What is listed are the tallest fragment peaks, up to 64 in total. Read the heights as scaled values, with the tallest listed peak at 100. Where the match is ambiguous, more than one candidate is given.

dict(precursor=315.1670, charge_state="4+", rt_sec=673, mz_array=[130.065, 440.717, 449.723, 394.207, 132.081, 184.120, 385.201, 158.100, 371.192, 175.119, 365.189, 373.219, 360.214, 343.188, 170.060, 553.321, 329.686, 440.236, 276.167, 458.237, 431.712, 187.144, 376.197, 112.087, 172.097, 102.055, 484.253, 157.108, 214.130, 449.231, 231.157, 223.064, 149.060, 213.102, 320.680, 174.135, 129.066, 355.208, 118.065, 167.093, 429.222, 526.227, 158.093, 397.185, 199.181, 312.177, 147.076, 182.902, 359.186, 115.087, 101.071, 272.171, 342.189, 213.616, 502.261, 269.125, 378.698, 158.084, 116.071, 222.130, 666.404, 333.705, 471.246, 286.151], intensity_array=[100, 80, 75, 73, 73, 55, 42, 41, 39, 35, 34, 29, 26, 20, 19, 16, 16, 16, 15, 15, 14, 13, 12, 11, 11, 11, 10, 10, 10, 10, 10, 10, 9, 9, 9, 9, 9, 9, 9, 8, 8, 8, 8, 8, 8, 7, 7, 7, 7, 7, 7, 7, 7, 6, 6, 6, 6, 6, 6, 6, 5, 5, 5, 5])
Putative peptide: RWQEREPTR [99%]
Mods: none
Elemental formula: C53H84N20O16
Calculated mass: 1256.6374 Da
Precursor error: +1.2 ppm
Cleavages seen: 7 of 8
From protein: U11/U12 small nuclear ribonucleoprotein 35 kDa protein (SNRNP35, Q16560)
Protein's organism: Homo sapiens
Precursor neutral mass: 1256.639 Da
Residues the ladder does not order: R1-W2
Fragment matches:
101.071,imm Q
102.055,imm E
112.087,imm R-NH3
157.108,y(1)-H2O
158.093,y(1)-NH3
172.097,b(2)++
175.119,y(1)
276.167,y(2)
320.680,y(5)-H2O++
329.686,y(5)++
343.188,b(2)
355.208,y(3)-H2O
373.219,y(3)
378.698,b(5)++
385.201,y(6)-H2O++
394.207,y(6)++
449.231,y(7)-H2O++
449.723,y(7)-NH3++
458.237,y(7)++
471.246,b(3)
484.253,y(4)-H2O
502.261,y(4)

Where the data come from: Species of origin: Homo sapiens. Experimental condition: strain: U2OS; material: cells; method: Q Exactive HF; fraction: F4. Proteolytic enzyme: trypsin. Fragmentation type: HCD.